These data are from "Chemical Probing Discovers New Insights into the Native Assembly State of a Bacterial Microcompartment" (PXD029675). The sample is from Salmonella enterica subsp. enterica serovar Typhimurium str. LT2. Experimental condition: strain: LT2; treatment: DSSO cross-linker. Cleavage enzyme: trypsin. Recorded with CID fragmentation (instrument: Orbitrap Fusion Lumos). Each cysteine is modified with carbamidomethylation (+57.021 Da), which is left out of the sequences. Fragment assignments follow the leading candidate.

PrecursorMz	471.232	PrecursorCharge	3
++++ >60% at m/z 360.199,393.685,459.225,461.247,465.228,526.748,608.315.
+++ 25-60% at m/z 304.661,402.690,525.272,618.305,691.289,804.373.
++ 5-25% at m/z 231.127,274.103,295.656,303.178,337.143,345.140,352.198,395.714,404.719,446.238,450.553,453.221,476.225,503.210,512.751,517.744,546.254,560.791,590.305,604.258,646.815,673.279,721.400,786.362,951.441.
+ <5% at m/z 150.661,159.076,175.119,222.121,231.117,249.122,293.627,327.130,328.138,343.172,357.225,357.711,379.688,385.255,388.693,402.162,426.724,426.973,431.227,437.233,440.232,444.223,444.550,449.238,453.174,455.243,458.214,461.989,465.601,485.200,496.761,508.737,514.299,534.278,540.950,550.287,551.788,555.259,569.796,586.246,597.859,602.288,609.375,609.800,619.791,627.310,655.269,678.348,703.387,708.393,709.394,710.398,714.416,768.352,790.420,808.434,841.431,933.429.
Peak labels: 175.12 y1, 303.18 y2, 360.20 y3, 461.25 y4, 231.13 y4++, 608.32 y5, 304.66 y5++, 721.40 y6, 808.43 y7, 404.72 y7++, 455.24 y8++, 534.28 y10++, 569.80 y11++, 627.31 y12++, 159.08 b2, 274.10 b3, 345.14 b4, 402.16 b5, 503.21 b6, 604.26 b7, 691.29 b8, 804.37 b9, 951.44 b10, 343.17 y3-NH3, 444.22 y4-NH3, 222.12 y4-H2O++, 590.31 y5-H2O, 295.66 y5-H2O++, 703.39 y6-H2O, 352.20 y6-H2O++, 790.42 y7-H2O, 395.71 y7-H2O++, 446.24 y8-H2O++, 496.76 y9-H2O++, 525.27 y10-H2O++, 560.79 y11-H2O++, 618.31 y12-H2O++, 646.82 y13-H2O++, 327.13 b4-H2O, 485.20 b6-H2O, 586.25 b7-H2O, 673.28 b8-H2O, 786.36 b9-H2O, 933.43 b10-H2O, 465.23 precursor-H2O+++, 249.12 FT internal, 449.24 TSLF internal
Candidates, best first:
- TGDAGTTSLFTGQR | very high
Mods: none | Calculated monoisotopic mass: 1410.6739 Da | Intensity explained: 60% | Bond coverage: 12 of 13